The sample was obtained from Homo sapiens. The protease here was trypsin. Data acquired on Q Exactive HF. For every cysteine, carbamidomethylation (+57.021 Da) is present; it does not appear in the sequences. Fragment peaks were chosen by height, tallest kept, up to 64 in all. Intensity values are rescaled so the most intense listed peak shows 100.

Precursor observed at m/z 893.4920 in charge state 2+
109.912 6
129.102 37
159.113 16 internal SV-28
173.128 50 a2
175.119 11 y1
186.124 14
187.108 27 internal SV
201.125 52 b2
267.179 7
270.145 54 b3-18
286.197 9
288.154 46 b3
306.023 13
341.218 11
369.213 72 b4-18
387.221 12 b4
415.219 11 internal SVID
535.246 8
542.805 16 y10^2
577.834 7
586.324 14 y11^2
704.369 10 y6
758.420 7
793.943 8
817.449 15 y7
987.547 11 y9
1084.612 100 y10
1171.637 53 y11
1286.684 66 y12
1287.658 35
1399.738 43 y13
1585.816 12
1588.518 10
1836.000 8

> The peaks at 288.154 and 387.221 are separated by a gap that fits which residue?
The residue matching the gap of 99.067 is valine (V), residue mass 99.068.

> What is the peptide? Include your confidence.
- SISVIDSPGILSGEKQR (prob. 99%)

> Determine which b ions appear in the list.
b2, b3 and b4.

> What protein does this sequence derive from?
EH domain-containing protein 4 (EHD4, Q9H223), residues 151 to 167.

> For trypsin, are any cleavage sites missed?
Missed sites: 1, after K15.